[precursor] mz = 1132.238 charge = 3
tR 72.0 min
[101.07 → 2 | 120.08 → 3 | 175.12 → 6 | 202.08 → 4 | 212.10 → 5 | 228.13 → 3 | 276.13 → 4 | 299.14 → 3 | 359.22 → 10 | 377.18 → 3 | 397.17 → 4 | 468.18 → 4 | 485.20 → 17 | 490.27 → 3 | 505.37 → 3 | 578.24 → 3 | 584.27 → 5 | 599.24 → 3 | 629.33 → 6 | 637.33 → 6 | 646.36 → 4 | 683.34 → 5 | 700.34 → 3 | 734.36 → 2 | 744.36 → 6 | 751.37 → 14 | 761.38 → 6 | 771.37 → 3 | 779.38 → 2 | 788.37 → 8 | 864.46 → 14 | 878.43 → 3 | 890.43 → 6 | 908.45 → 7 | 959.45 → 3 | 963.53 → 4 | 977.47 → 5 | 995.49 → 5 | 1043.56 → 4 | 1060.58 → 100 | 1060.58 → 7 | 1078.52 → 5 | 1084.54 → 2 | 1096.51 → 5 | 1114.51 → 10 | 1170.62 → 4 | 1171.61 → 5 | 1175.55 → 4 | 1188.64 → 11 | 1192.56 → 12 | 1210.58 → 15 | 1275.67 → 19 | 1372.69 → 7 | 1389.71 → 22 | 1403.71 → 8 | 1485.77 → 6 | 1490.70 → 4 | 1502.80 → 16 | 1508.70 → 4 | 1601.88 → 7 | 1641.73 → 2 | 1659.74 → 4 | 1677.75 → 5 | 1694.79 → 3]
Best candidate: QFTLK(+27.99)DFSTNPNSADVVLNSQPVLNYDALR
ID confidence: fairly confident
Explained intensity: 80%
Backbone bonds with an ion: 20 of 29
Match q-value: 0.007
Measured neutral mass: 3393.692 Da
Residues whose order the peaks leave open: Q1-F2, T9-N10, P11-S13, A14-V16, Y26-L29
Fragment annotation:
a1	101.07
Imm-F	120.08
y1	175.12
int NS	202.08
int NP	212.10
int LN	228.13
b2	276.13
int PNS	299.14
b3	377.18
int PNSAD	485.20
b4	490.27
int PNSADV	584.27
b5-NH3	629.33
y5	637.33
b5	646.36
b6-NH3	744.36
y6	751.37
b6	761.38
y7	864.46
b7-H2O	890.43
b7	908.45
y8	963.53
b8-H2O	977.47
b8	995.49
y9-NH3	1043.56
y9	1060.58
b9-H2O	1078.52
y20-NH3++	1084.54
y10-H2O	1170.62
y10-NH3	1171.61
y10	1188.64
b10-H2O	1192.56
b10	1210.58
y11	1275.67
y12-NH3	1372.69
y12	1389.71
y13-NH3	1485.77
b13-H2O	1490.70
y13	1502.80
b13	1508.70
y14	1601.88
b15-NH3	1677.75

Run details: enzyme=trypsin.